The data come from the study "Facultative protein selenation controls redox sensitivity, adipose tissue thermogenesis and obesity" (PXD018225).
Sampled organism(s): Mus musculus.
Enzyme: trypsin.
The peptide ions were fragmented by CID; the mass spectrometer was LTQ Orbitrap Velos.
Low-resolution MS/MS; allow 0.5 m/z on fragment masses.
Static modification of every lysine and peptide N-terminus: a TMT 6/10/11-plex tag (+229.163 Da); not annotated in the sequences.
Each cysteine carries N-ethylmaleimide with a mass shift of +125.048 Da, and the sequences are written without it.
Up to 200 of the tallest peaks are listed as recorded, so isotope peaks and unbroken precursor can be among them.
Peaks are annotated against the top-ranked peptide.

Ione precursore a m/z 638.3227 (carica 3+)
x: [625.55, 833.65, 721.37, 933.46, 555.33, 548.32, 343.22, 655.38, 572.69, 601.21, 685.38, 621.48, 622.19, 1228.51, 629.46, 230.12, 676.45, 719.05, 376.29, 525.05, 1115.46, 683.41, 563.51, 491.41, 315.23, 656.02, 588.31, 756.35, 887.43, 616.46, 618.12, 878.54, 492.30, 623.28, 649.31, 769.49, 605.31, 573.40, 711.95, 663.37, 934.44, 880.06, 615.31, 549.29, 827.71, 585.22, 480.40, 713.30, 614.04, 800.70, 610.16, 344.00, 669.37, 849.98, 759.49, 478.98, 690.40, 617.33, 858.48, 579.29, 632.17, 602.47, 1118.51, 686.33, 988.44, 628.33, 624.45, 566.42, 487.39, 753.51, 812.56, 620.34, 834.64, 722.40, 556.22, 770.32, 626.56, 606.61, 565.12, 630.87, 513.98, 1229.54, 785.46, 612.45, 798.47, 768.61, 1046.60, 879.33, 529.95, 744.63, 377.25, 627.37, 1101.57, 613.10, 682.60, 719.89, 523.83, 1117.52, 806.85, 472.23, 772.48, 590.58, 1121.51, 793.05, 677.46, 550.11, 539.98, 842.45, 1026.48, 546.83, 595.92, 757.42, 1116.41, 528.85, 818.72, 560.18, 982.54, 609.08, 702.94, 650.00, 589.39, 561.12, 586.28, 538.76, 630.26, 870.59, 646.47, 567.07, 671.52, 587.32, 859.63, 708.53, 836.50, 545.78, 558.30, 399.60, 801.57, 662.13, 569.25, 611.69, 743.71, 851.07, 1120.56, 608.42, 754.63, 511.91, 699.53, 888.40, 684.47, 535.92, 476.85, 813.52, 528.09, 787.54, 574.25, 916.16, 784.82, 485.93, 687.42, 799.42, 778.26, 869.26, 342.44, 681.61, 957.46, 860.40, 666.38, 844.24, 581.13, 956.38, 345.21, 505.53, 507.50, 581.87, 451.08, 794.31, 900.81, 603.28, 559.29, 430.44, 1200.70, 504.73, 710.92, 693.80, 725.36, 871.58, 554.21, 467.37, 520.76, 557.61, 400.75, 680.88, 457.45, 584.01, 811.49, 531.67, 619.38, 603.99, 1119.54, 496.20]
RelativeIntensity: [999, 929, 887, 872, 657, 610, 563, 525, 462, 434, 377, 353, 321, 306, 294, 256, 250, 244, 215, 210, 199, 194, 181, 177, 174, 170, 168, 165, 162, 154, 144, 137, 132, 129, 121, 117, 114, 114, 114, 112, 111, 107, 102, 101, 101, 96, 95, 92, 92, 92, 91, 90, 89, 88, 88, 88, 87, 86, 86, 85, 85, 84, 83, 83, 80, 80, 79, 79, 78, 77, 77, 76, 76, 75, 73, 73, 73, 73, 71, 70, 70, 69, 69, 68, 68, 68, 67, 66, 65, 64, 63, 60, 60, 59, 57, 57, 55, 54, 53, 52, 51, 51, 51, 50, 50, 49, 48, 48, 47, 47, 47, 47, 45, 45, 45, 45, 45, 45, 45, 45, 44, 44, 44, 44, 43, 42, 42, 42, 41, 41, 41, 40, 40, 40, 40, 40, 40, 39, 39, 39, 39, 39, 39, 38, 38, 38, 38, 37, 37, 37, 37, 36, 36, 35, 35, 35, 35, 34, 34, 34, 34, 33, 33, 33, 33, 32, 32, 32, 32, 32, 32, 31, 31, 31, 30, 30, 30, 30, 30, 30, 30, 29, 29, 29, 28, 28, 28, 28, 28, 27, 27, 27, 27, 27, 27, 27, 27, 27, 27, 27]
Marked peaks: {"376.29": "y1 +K", "491.41": "y2 +D", "548.32": "y3 +G", "798.47": "y5 +IH", "1026.48": "y6 +C", "579.29": "y7++ +M", "663.37": "y9++ +PA", "588.31": "b3 +DGW", "887.43": "b6 +PAM", "1115.46": "b7 +C", "683.41": "b9++ +IH", "711.95": "b10++ +G", "769.49": "b11++ +D", "685.38": "y4 or b4", "756.35": "b5 or y10++", "1228.51": "y8 or b8", "377.25": "y1 M+1", "549.29": "y3 M+1", "589.39": "b3 M+1", "799.42": "y5 M+1", "888.40": "b6 M+1", "1116.41": "b7 M+1"}
Peptide: DGWPAMCIHGDK (99%)
Formula: C79[13C]8H131N19[15N]2O23S2; Calculated mass: 1911.9377 Da; Precursor mass error: +4.5 ppm; Explained intensity: 16%; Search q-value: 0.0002; Protein match: Probable ATP-dependent RNA helicase DDX17 (Ddx17, Q501J6); Protein positions: 362-373; Species: Mus musculus; Observed mass: 1911.946 Da; Residues the ladder does not order: D1-W3, P4-A5, I8-H9